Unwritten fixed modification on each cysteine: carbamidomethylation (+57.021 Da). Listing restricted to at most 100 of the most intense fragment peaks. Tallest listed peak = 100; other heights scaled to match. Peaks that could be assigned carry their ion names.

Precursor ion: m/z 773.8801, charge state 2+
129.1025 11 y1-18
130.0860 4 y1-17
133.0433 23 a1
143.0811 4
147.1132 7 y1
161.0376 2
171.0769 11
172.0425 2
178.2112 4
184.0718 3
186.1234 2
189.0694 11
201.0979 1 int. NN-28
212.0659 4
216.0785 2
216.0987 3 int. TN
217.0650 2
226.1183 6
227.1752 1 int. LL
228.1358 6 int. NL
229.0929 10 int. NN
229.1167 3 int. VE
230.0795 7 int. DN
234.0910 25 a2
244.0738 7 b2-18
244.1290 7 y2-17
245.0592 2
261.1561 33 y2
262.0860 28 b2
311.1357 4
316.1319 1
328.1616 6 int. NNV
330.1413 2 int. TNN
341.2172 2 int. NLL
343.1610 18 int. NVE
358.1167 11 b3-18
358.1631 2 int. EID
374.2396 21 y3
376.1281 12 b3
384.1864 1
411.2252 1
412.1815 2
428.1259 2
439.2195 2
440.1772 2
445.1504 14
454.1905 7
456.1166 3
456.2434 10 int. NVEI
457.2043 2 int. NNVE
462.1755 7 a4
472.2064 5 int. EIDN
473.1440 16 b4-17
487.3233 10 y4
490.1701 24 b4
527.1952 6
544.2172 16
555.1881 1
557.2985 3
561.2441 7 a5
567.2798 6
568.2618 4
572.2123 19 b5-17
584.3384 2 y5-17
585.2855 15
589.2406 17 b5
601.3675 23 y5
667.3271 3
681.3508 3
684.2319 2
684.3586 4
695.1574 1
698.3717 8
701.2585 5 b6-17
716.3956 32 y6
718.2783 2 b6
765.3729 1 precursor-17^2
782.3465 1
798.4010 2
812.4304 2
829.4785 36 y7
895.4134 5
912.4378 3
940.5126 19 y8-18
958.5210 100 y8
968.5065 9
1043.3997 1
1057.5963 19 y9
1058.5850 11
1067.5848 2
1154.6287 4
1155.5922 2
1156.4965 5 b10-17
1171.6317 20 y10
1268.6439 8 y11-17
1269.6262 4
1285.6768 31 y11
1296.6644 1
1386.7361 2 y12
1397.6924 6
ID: CTNNVEIDNLLNK
Probability: 0.99
Elemental formula: C63H107N19O24S
Calculated mass: 1545.7457 Da
Error: -0.0 ppm
Bonds covered: 12 of 12
Species: Trichoplusia ni
Neutral mass: 1545.746 Da
Order taken from the database: none

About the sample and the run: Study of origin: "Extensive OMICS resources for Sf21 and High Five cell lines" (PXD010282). Organisms in this study: Spodoptera frugiperda and Trichoplusia ni. The sample: strain: High Five; material: cells; extract: tryptic peptides, high pH reversed-phase prefractionated; method: MaxQuant Andromeda peak list, HCD FTMS. Protease used: trypsin. These are deconvoluted peaks, so an ion of higher charge, the precursor included, can appear at its 1+ m/z.